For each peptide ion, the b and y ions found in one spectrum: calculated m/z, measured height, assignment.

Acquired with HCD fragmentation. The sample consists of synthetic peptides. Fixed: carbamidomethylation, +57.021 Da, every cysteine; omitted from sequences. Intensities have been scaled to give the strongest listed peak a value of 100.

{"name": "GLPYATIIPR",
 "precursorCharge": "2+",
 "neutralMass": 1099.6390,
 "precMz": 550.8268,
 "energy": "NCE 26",
 "mz": [171.113, 268.166, 272.172, 385.256, 465.774, 498.340, 502.266, 599.388, 670.425, 833.488, 930.541],
 "intensity": [3, 3, 4, 4, 100, 4, 2, 11, 21, 9, 11],
 "assignment": ["b2", "b3", "y2", "y3", "y8^2", "y4", "b5", "y5", "y6", "y7", "y8"]}

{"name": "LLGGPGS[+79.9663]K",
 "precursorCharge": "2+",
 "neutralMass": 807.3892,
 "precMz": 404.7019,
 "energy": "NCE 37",
 "mz": [147.113, 227.175, 284.197, 314.111, 468.185, 525.207, 582.228, 695.312],
 "intensity": [92, 100, 9, 13, 19, 14, 59, 11],
 "assignment": ["y1", "b2", "b3", "y2", "y4", "y5", "y6", "y7"]}

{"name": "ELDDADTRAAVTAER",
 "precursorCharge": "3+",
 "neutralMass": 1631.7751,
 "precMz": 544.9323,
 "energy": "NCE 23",
 "mz": [175.119, 238.627, 243.134, 288.161, 304.162, 358.161, 375.199, 437.249, 476.246, 487.773, 529.741, 545.286, 575.315, 580.805, 638.318, 646.352, 659.252, 695.831, 717.389, 752.374],
 "intensity": [2, 6, 8, 7, 3, 1, 9, 5, 34, 40, 1, 94, 24, 46, 43, 5, 1, 100, 3, 4],
 "assignment": ["y1", "y4^2", "b2", "y5^2", "y2", "b3", "y3", "y8^2", "y4", "y9^2", "b10^2", "y10^2", "y5", "y11^2", "y12^2", "y6", "b6", "y13^2", "y7", "y14^2"]}

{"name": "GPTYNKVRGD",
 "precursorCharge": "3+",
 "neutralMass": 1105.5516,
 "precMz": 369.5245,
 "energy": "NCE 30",
 "mz": [134.045, 155.081, 287.669, 344.690, 347.167, 426.222, 446.236, 476.746, 525.272, 574.331, 688.374, 851.437],
 "intensity": [6, 23, 8, 31, 34, 47, 77, 99, 7, 47, 100, 13],
 "assignment": ["y1", "b2", "y5^2", "y6^2", "y3", "y7^2", "y4", "y8^2", "y9^2", "y5", "y6", "y7"]}